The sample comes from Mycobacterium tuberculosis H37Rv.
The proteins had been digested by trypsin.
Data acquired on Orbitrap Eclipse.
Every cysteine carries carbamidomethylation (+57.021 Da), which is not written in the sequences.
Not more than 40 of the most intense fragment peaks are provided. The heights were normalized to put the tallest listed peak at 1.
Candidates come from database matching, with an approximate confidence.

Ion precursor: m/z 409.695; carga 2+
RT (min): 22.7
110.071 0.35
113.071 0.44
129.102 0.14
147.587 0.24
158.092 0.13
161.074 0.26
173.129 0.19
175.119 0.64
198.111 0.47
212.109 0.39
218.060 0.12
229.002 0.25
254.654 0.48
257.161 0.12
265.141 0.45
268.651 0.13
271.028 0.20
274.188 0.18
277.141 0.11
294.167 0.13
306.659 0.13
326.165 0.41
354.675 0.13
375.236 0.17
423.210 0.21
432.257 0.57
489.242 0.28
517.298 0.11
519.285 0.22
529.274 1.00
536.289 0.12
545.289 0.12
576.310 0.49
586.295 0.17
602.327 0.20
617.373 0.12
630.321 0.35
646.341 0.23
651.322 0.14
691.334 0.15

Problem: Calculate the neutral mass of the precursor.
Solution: 817.375 Da; that is (m/z − 1.00728) times 2.

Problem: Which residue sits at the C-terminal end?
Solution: Arginine, R.

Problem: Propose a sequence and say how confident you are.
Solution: GMTPQER - fairly confident

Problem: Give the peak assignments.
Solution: 529.274 = y4; 175.119 = y1; 265.141 = y4 2+; 630.321 = y5; 161.074 = a2; 306.659 = y5-H2O 2+; 158.092 = y1-NH3
Probably mixed in: HRELDGSGTVR [z=3] - 274.188 = y2; 294.167 = b2; 375.236 = y3; 423.210 = b3; 432.257 = y4; 519.285 = y5; 576.310 = y6; 651.322 = b5; 691.334 = y7